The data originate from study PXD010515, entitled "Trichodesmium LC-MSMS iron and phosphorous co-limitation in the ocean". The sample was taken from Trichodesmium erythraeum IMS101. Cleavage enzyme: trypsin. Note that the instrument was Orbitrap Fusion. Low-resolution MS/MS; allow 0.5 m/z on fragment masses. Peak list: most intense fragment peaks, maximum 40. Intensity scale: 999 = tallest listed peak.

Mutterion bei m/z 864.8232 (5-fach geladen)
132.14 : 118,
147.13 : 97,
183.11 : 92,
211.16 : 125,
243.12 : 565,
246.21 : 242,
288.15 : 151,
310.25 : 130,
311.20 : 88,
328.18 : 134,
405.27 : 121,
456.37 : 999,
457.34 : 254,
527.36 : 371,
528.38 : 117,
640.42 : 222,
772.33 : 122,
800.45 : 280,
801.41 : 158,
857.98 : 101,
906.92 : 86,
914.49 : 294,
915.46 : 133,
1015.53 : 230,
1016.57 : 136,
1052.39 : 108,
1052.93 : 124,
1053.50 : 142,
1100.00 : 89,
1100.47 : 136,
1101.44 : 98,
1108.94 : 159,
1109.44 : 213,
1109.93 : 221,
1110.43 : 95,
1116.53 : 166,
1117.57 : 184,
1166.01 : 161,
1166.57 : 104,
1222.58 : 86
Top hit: GGQIGTFVVGVNHQDYKHEDYNIISNASC[Carbamidomethyl]TTNC[Carbamidomethyl]LAPIVK [0.90]
Chemical formula: C187H291N53O61S2; Precursor mass error: +1.3 ppm; Protein match: Glyceraldehyde-3-phosphate dehydrogenase (Tery_4030, Q10XH6); Species: Trichodesmium erythraeum; Order not fixed by the main ion series: G1-Q3, I4-C29, P36-I37
Matched peaks: 147.13: y(1) +K, 246.21: y(2) +V, 456.37: y(4) +PI, 527.36: y(5) +A, 640.42: y(6) +L, 800.45: y(7) +C[Carbamidomethyl], 914.49: y(8) +N, 1116.53: y(10) +TT, 243.12: b(3) +GGQ, 328.18: a(4), 1015.53: y(9) or b(11), 457.34: y(4) M+1, 528.38: y(5) M+1, 801.41: y(7) M+1, 915.46: y(8) M+1